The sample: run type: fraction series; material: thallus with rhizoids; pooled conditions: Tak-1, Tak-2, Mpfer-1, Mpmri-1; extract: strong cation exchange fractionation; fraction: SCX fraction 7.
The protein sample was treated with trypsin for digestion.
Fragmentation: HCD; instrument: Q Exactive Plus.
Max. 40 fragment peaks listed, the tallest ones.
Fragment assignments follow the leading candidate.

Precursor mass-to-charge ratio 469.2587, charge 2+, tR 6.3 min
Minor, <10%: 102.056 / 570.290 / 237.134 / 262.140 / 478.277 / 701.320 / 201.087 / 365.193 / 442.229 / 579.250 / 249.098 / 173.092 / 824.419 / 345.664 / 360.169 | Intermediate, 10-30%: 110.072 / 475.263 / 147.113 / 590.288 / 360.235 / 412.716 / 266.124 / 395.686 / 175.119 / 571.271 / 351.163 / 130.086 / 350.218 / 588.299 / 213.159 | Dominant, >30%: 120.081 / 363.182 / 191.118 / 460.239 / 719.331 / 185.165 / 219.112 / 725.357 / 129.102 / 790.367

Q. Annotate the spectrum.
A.
y1 +K: 147.113
y2 +D: 262.140
y4 +PT: 460.239
y5 +Q: 588.299
y6 +H: 725.357
y7 +V: 824.419
y7++: 412.716
b2 +IV: 213.159
b3 +H: 350.218
b4 +Q: 478.277
y1-H2O: 129.102
y1-NH3: 130.086
y4-H2O: 442.229
y5-H2O: 570.290
y5-NH3: 571.271
a2: 185.165
internal VH: 237.134
internal HQ: 266.124
internal VHQ: 365.193
H immonium: 110.072

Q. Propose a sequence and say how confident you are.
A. IVHQPTDK
Confidence: firm
Could also be: n/a

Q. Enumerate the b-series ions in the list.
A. b2, b3 and b4.